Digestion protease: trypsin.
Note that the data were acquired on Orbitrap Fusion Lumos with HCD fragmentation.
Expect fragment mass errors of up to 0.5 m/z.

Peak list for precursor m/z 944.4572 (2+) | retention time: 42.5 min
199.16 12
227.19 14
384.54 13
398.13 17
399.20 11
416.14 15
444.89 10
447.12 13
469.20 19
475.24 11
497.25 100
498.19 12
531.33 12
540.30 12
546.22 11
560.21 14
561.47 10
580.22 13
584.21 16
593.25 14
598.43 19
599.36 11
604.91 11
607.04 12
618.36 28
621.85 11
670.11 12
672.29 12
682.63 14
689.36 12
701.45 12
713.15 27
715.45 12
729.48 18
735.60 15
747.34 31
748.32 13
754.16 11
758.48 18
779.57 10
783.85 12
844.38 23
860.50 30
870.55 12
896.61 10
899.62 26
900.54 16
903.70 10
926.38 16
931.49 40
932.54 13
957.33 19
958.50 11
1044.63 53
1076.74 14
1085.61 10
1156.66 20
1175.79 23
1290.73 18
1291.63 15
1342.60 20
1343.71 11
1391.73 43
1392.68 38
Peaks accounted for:
* 398.13 = b4
* 469.20 = a5
* 497.25 = b5
* 498.19 = b5 M+1
* 531.33 = y4
* 580.22 = b6-H2O
* 598.43 = b6
* 618.36 = y5
* 747.34 = y6
* 748.32 = y6 M+1
* 844.38 = b8
* 860.50 = y7
* 931.49 = y8
* 932.54 = y8 M+1
* 957.33 = b9
* 958.50 = b9 M+1
* 1044.63 = y9
* 1290.73 = y11
* 1291.63 = y11 M+1
* 1391.73 = y12
* 1392.68 = y12 M+1
Sequence: [Gln->pyro-Glu]-QATNVTDMLAIESELNR [confident, 99%]
Mods: cyclisation to pyroglutamate on the N-terminus | Precursor mass error: -2.4 ppm | Bond coverage: 9 of 16 | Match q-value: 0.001 | Measured neutral mass: 1886.900 Da | Residues the ladder does not order: Q1-N4, D7-M8, E14-R17